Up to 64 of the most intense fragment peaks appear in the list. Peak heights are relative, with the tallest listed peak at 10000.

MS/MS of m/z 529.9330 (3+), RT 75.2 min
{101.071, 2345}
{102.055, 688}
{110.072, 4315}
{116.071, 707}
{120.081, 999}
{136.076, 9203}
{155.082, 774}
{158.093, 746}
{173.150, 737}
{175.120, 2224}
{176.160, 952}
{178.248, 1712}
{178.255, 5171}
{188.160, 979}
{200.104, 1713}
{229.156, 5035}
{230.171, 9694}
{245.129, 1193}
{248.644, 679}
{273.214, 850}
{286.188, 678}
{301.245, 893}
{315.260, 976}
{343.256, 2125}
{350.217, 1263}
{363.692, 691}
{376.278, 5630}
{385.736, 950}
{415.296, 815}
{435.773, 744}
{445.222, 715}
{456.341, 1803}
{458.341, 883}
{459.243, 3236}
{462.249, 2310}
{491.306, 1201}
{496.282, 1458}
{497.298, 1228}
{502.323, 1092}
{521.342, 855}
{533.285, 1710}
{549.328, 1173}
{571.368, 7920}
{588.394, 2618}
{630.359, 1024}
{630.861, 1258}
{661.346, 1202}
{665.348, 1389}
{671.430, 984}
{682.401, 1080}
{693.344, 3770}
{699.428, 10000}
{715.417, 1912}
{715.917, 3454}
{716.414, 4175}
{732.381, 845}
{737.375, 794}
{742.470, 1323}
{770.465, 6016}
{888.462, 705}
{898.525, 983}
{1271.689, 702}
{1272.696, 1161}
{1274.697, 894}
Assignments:
y(1): 175.120
y(3): 462.249
y(4): 533.285
y(5): 661.346
y(6): 732.381
b(2): 459.243
b(4): 693.344
y(1)-NH3: 158.093
y(3)-NH3: 445.222
a(4): 665.348
Imm-Q: 101.071
Imm-Y: 136.076
intact tag: 230.171
Peptide: [TMT6plex]-NDAYYAQAPW[Trp->Kynurenin]R
Probability correct: 0.90
Other candidates: n/a
Molecular formula: C69[13C]4H103N18[15N]O21
Precursor error: +5.7 ppm
Intensity explained: 29%
Bonds covered: 7 of 10
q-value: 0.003
Source protein: Oxidoreductase domain protein (Dhaf_4503, B8FWK6)
Location: 158-168
Precursor neutral mass: 1586.777 Da
Order taken from the database: N1-D2, A3-Y4, P9-W10

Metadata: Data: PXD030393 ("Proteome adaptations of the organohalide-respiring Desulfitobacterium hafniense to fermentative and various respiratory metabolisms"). Source organism: Desulfitobacterium hafniense DCB-2. Digestion of the proteins employed trypsin. Fragment spectra were generated by HCD and measured on Orbitrap Fusion Lumos.